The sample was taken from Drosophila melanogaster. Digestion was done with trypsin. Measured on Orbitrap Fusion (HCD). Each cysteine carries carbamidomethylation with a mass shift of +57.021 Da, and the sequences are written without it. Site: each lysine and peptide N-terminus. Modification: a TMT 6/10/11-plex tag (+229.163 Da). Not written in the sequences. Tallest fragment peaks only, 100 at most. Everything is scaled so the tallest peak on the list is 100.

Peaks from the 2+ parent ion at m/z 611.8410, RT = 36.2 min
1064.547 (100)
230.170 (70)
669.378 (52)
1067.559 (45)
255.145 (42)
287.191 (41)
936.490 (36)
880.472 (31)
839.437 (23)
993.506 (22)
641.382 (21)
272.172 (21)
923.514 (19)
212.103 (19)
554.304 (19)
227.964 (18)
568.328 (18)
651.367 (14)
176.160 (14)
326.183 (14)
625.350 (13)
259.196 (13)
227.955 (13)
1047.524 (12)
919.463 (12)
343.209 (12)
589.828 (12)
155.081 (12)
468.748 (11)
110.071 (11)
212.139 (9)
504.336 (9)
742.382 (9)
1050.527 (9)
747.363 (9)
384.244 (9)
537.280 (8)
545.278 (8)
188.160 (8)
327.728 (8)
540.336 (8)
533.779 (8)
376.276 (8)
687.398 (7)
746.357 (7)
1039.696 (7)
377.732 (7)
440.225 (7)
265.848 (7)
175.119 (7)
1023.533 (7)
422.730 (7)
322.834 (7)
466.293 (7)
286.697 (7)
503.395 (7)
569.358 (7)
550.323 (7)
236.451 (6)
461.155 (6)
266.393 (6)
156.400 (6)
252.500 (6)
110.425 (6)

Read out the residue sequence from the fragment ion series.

A precursor at m/z 611.8410 with charge 2+ means a neutral mass of 1221.667 Da.

Beginning at water plus a proton (19.018), read the y ions from the C-terminus:
y1 175.119: +156.101 = R
y2 272.172: +97.053 = P
y3 343.209: +71.037 = A
y5 554.304: +211.095 = a gap consistent with N + P
y7 742.382: +188.078 = a gap consistent with G + M, or S + T
y8 839.437: +97.055 = P
y9 936.490: +97.053 = P
From the final y ion to the whole peptide (MH+): 286.18 = G with the terminal +229.16

b ions read from the N-terminal end; the starting point is a proton (1.007):
b1 287.191: +286.184 = G with the terminal +229.16
b2 384.244: +97.053 = P
b4 568.328: +184.084 = a gap consistent with P + S
b5 669.378: +101.050 = T
b7 880.472: +211.094 = a gap consistent with N + P
The whole peptide (MH+ - H2O) lies 324.19 above the last b ion, matching residues not identified by this step

Joining the ladders at b 568.328 and y 742.382: 87.03 = S

These singly charged ions give only part of the sequence: GPPST[211.094]APR.

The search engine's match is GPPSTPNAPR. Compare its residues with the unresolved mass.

Gap 211.094 -> PN (211.096)
Total: 1221.667 Da calculated, 1221.667 Da from the precursor.

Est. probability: 99%
Peak assignments: y1 175.119, y2 272.172, y3 343.209, y5 554.304, y7 742.382, y8 839.437, y9 936.490, y9++ 468.748, b1 287.191, b2 384.244, b4 568.328, b5 669.378, b7 880.472, y2-NH3 255.145, y3-NH3 326.183, y4-NH3 440.225, y5-NH3 537.280, y9-NH3 919.463, b4-H2O 550.323, b5-H2O 651.367, a1 259.196, a4 540.336, a5 641.382, internal-PN 212.103, intact tag 230.170